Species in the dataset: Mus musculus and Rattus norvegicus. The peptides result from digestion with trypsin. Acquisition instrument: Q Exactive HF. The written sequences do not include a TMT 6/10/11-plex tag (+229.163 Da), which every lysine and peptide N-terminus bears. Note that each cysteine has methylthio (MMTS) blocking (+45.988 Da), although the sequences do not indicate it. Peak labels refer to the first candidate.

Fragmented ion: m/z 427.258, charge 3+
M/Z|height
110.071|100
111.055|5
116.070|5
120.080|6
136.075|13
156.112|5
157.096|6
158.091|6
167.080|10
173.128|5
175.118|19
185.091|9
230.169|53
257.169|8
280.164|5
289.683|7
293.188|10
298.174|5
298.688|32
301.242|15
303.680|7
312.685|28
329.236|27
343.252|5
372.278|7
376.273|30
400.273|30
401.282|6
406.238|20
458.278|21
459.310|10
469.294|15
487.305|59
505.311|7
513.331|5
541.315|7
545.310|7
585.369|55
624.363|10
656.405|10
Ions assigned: y1 at 175.118, y3 at 401.282, y5 at 585.369, y5 2+ at 293.188, y6 at 656.405, b1 at 329.236, b2 at 400.273, b3 at 487.305, b4 at 624.363, b4 2+ at 312.685, y1-NH3 at 158.091, b3-H2O at 469.294, b4-H2O 2+ at 303.680, a1 at 301.242, a2 at 372.278, a3 at 459.310, PS-CO internal at 157.096, PS-H2O internal at 167.080, PS internal at 185.091, PSL-H2O internal at 280.164, PSL internal at 298.174, Imm-H at 110.071, tag ion at 230.169
Putative peptide: VASHAPSLLR
Estimated confidence: 0.99
PTMs: only the fixed ones
Formula: C54[13C]4H99N16[15N]O15
Intensity explained: 73%
Backbone bonds with an ion: 7 of 9
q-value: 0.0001
Measured neutral mass: 1278.752 Da
Order taken from the database: P6-S7